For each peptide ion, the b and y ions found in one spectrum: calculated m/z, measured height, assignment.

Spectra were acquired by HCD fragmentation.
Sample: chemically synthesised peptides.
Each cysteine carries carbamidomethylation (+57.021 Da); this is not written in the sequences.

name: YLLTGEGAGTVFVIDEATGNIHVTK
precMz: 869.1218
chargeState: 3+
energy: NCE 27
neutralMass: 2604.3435
Ion m/z  height  assignment
147.113  5  y1
248.160  5  y2
277.155  100  b2
347.229  5  y3
390.239  20  b3
484.288  10  y4
491.286  10  b4
649.341  5  y12 2+
698.875  5  y13 2+
768.436  25  y7
805.409  5  b8
900.978  15  y17 2+
940.521  25  y9
965.007  30  y19 2+
1029.529  15  y20 2+
1058.039  60  y21 2+
1069.564  20  y10
1108.563  75  y22 2+
1165.105  45  y23 2+
1184.591  50  y11
1209.615  10  b12
1297.675  40  y12
1396.743  20  y13
1543.812  20  y14
$$$$

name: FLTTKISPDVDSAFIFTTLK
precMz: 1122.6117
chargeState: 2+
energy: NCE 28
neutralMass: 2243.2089
Ion m/z  height  assignment
147.113  2  y1
260.197  6  y2
261.160  19  b2
361.245  7  y3
362.207  7  b3
462.292  13  y4
463.255  11  b4
591.350  31  b5
609.361  22  y5
688.359  6  b13 2+
704.434  100  b6
722.445  9  y6
761.893  9  b14 2+
791.466  72  b7
818.435  5  b15 2+
869.513  3  y7
891.488  20  y16 2+
942.012  19  y17 2+
942.493  14  b17 2+
992.536  30  y18 2+
993.017  18  b18 2+
1003.546  8  b9
1027.582  21  y9
1049.559  2  b19 2+
1102.614  8  b10
1142.609  12  y10
1217.641  8  b11
1241.678  12  y11
1356.705  5  y12
1375.710  5  b13
1453.757  72  y13
1522.779  5  b14
1540.789  77  y14
1635.863  7  b15
1653.873  30  y15
$$$$

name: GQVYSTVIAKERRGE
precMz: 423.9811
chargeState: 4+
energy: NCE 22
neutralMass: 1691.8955
Ion m/z  height  assignment
148.060  3  y1
186.087  45  b2
285.156  7  b3
320.186  7  y8 3+
353.209  5  y9 3+
386.891  4  y10 3+
387.714  2  y6 2+
415.902  14  y11 3+
423.233  22  y7 2+
470.256  62  y12 3+
479.775  64  y8 2+
503.279  64  y13 3+
529.309  21  y9 2+
579.833  26  y10 2+
623.349  100  y11 2+
636.299  2  b6
704.881  26  y12 2+
$$$$

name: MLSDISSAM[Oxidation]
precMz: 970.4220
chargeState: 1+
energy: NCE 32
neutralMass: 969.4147
Ion m/z  height  assignment
166.053  80  y1
237.090  60  y2
245.132  63  b2
324.122  23  y3
332.164  23  b3
411.154  33  y4
447.191  100  b4
524.238  7  y5
560.275  13  b5
647.307  8  b6
734.339  5  b7
$$$$

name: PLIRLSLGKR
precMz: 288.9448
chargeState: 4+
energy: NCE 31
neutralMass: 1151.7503
Ion m/z  height  assignment
175.119  70  y1
180.621  9  y3 2+
211.144  7  b2
237.163  3  y4 2+
240.668  17  b4 2+
280.679  1  y5 2+
297.210  9  b5 2+
303.214  17  y2
314.878  4  y8 3+
337.221  1  y6 2+
340.726  9  b6 2+
352.573  7  y9 3+
360.235  89  y3
415.272  30  y7 2+
471.814  100  y8 2+
473.319  18  y4
480.329  4  b4
560.352  12  y5
593.413  2  b5
673.436  9  y6
680.445  3  b6
$$$$